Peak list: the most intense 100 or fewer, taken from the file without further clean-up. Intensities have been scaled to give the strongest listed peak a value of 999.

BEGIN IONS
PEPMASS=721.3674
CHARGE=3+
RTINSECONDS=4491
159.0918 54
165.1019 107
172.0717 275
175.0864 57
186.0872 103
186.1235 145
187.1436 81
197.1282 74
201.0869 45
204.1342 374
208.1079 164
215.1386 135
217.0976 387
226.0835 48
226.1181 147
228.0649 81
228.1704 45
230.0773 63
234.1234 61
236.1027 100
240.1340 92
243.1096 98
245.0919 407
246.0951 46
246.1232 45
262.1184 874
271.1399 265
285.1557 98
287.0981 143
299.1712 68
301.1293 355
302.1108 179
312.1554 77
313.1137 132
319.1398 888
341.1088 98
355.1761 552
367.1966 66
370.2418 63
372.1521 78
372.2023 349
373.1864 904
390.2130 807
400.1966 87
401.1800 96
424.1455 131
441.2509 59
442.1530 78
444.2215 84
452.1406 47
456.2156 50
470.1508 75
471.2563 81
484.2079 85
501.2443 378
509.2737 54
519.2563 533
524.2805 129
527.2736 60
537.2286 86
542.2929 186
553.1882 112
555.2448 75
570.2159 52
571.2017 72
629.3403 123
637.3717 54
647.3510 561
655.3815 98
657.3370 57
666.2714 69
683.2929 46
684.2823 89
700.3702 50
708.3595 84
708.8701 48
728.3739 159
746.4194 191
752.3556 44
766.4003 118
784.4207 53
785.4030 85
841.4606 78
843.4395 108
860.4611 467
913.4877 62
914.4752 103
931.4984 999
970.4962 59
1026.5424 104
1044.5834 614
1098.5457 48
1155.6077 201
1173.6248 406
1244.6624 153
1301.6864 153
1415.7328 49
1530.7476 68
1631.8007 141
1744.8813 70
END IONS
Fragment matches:
204.1342: y2 +GK
390.2130: y3 +W
519.2563: y4 +E
647.3510: y5 +K
746.4194: y6 +V
860.4611: y7 +N
931.4984: y8 +A
1044.5834: y9 +I
1173.6248: y10 +E
1244.6624: y11 +A
1301.6864: y12 +G
1415.7328: y13 +N
1530.7476: y14 +D
1631.8007: y15 +T
1744.8813: y16 +L
262.1184: b2 +FN
319.1398: b3 +G
186.1235: y2-H2O
372.2023: y3-H2O
373.1864: y3-NH3
501.2443: y4-H2O
629.3403: y5-H2O
843.4395: y7-NH3
913.4877: y8-H2O
914.4752: y8-NH3
1155.6077: y10-H2O
245.0919: b2-NH3
301.1293: b3-H2O
302.1108: b3-NH3
400.1966: b4-H2O
401.1800: b4-NH3
234.1234: a2
172.0717: internal NG
186.0872: internal AN
187.1436: internal LT-CO
197.1282: internal LT-H2O
201.0869: internal AE
215.1386: internal LT
228.1704: internal VK
230.0773: internal DN
243.1096: internal NGA
271.1399: internal NGV
285.1557: internal ANV
287.0981: internal DNG
299.1712: internal IAN
372.1521: internal NGAE
444.2215: internal KEW
471.2563: internal NVKE
159.0918: W immonium
246.0951: b2-NH3 isotope
Sequence: FNGVLTDNGAEIANVKEWGK
Probability correct: 99%
Runners-up: none
Bond coverage: 17 of 19
Residues whose order the peaks leave open: F1-N2, G19-K20

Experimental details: Material from Priestia megaterium NBRC 15308 = ATCC 14581 was analysed. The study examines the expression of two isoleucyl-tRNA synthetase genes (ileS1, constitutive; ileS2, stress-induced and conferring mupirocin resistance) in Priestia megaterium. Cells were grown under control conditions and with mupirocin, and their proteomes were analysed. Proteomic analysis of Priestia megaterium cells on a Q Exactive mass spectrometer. Sample conditions: strain: NBRC 15308 (ATCC 14581). The digesting enzyme was trypsin. Mass spectrometer: Q Exactive.